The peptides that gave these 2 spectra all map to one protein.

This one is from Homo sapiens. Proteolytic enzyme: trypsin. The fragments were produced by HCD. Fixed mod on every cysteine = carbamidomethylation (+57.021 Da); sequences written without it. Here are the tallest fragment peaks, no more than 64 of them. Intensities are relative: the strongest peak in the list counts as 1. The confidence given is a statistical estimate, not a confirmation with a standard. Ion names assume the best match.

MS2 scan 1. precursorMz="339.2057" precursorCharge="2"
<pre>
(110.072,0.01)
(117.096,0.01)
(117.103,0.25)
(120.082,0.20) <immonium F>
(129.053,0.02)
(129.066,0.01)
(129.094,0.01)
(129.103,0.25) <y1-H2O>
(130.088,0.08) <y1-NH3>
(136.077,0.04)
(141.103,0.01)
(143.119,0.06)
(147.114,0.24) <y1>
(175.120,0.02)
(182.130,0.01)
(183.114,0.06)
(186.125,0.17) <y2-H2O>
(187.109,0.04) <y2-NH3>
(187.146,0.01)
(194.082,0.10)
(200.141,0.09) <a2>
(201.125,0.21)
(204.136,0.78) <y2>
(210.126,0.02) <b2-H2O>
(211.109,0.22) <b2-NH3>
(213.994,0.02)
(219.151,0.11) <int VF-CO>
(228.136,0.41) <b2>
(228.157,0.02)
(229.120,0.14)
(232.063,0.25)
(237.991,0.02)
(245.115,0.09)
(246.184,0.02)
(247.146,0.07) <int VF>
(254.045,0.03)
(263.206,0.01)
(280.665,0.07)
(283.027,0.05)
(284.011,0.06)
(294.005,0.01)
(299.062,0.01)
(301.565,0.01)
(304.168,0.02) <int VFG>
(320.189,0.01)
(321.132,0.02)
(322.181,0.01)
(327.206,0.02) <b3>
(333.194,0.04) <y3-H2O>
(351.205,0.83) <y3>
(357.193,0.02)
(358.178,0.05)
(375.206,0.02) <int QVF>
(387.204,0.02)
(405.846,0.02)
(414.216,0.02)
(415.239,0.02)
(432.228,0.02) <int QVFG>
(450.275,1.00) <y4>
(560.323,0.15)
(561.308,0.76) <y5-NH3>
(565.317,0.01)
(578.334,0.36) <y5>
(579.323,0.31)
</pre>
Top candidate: VQVFGK
Confidence: 0.99
Other candidates: none in contention

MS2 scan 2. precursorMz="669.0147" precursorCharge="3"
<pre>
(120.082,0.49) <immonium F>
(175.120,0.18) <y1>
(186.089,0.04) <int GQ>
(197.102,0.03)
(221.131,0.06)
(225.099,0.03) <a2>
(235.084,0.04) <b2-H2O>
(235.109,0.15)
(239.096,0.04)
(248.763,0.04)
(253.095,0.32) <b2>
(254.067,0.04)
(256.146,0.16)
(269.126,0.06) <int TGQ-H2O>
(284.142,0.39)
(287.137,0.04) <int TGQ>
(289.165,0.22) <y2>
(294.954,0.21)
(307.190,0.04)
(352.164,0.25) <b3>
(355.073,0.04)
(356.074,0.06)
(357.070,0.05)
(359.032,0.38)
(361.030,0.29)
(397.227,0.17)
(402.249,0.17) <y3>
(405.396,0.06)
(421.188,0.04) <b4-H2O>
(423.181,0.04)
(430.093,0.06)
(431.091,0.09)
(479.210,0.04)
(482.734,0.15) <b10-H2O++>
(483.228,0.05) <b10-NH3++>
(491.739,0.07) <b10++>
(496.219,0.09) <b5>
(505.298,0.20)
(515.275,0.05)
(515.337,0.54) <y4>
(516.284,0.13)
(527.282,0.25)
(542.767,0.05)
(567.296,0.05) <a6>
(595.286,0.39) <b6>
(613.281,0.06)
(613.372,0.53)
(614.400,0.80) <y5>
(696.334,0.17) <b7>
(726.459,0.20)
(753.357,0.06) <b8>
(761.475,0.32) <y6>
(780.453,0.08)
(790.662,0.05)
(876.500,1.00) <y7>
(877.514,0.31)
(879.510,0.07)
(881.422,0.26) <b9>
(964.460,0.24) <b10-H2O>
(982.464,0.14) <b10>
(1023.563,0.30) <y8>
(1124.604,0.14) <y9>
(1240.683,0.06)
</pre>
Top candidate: DHVSGVTGQTFN(deam)FVLINR
Confidence: 0.99
Other candidates: none in contention

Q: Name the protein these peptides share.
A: DNA oxidative demethylase ALKBH2 (ALKBH2, Q6NS38).

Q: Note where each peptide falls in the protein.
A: VQVFGK (99-104), DHVSGVTGQTFNFVLINR (143-160).

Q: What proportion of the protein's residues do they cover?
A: The covered part amounts to 24 of 261 residues (9%).